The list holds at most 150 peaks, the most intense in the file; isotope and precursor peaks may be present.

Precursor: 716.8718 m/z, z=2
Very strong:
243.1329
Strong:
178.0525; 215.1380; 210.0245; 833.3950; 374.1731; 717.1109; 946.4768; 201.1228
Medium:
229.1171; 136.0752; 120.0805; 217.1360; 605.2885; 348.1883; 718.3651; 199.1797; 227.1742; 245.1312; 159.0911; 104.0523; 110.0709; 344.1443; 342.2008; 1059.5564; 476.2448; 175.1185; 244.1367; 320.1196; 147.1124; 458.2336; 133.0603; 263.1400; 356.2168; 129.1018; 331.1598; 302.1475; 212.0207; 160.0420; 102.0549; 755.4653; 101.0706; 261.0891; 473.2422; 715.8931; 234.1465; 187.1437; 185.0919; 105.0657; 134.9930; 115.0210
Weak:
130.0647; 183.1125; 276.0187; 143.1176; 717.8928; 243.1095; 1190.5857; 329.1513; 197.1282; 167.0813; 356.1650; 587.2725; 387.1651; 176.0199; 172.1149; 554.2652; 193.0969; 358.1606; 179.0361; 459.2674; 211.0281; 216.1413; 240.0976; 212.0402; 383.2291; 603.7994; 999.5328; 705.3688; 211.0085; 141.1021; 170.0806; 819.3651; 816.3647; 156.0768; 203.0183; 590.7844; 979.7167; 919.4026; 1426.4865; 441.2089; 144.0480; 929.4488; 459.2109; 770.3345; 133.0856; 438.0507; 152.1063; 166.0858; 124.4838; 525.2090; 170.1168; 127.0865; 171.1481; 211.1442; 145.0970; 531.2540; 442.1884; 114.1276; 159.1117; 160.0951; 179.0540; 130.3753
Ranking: {"LEMLLDIEQNSK": "99%"}
Modifications: none; Calculated mass: 1431.7279 Da; Precursor mass error: +0.8 ppm; Share of listed intensity explained: 40%; Cleavages seen: 9 of 11; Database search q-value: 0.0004; Protein: Testis expressed gene 21 (Tex21, Q9R0U9); Location: 400-411; Taxon: Mus musculus; Precursor neutral mass: 1431.729 Da; Residues the ladder does not order: L1-E2, D6-I7
Peak assignments: imm(Q) (101.0706); imm(E) (102.0549); imm(M) (104.0523); y1-H2O (129.1018); y1 (147.1124); a2 (215.1380); a2 M+1 (216.1413); y2 (234.1465); b2 (243.1329); b2 M+1 (244.1367); y3-NH3 (331.1598); int. LLD (342.2008); y3 (348.1883); b3-H2O (356.1650); int. DIE (358.1606); b3 (374.1731); y4-H2O (458.2336); y4-NH3 (459.2109); int. MLLD (473.2422); y4 (476.2448); y5-H2O (587.2725); y5 (605.2885); y7-NH3 (816.3647); y7 (833.3950); y8-NH3 (929.4488); y8 (946.4768); y9 (1059.5564); y10 (1190.5857)

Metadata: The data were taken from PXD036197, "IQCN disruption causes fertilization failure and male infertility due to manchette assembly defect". Species sampled: Mus musculus. Sample conditions: strain: C57BL/6J; material: testis; time: 8 weeks of age; extract: calmodulin immunoprecipitation eluate. The proteins were cleaved with trypsin. The mass spectrometer used for acquisition was Q Exactive HF. Charge deconvolution was applied to those fragments whose charge was readable.